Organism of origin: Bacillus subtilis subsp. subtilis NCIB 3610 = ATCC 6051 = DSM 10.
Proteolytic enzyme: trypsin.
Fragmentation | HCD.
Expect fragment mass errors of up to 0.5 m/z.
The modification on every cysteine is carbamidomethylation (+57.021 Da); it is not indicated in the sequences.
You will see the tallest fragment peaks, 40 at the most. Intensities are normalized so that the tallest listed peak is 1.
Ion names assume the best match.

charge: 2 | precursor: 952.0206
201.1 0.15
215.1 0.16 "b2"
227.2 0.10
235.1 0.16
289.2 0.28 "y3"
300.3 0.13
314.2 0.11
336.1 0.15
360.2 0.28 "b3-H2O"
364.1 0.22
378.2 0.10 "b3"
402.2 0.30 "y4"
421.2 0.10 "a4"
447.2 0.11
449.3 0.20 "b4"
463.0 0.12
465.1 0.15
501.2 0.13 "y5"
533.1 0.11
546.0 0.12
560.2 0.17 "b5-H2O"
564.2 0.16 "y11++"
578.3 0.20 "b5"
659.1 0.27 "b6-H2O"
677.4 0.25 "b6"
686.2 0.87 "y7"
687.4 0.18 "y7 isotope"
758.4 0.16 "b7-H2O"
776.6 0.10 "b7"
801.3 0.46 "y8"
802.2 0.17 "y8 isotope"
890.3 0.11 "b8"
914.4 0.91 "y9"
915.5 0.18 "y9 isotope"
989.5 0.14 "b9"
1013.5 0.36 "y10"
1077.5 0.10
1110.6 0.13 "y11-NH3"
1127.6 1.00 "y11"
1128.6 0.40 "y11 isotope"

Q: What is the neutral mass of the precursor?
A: Subtract 1.00728 from the m/z and multiply the result by 2: 1902.027 Da.

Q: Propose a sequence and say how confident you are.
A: LTYAEVVNVIDGQVLGGR - 99%

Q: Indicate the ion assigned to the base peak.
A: m/z 1127.6 is assigned as y11, that is, the last 11 residues (NVIDGQVLGGR), charge 1+.

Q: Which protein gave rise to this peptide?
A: Uncharacterized protein YtoI (ytoI, O34921), residues 72 to 89.

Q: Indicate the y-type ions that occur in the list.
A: y3, y4, y5, y7, y8, y9, y10 and y11.